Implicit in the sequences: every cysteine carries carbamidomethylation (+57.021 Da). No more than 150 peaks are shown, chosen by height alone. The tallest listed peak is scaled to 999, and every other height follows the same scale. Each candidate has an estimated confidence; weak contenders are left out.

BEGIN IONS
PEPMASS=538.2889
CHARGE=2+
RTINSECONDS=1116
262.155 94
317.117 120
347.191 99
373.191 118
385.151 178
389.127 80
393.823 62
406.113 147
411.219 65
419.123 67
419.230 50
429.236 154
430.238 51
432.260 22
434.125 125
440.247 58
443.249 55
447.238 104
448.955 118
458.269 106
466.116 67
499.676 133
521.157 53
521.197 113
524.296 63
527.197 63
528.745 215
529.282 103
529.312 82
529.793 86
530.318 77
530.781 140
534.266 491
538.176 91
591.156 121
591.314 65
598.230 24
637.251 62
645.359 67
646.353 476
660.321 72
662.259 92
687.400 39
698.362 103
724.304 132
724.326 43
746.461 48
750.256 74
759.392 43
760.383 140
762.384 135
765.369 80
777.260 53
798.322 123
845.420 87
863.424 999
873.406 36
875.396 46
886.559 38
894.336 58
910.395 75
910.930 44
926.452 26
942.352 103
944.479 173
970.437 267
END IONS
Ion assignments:
262.155  y2
447.238  y4
534.266  y5
762.384  y7
863.424  y8
429.236  b4
845.420  y8-H2O
944.479  y9-H2O
411.219  b4-H2O
529.282  parent-H2O^2+
529.793  parent-NH3^2+
430.238  b4 13C
Sequences that fit:
#1 LVTDISNASR, firm, 99%
Calculated monoisotopic mass: 1074.5669 Da; Mass error: -3.4 ppm; Explained intensity: 33%; Bonds covered: 6 of 9; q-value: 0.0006; Species: Caulobacter vibrioides; Residues whose order the peaks leave open: L1-V2, N7-A8, S9-R10

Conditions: The sample was obtained from Caulobacter vibrioides NA1000. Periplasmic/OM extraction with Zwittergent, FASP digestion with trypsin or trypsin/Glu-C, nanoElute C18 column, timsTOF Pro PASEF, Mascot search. Conditions of this sample: strain: NA1000; medium: PYE. Enzymatic digestion was performed using trypsin. Source instrument: timsTOF Pro.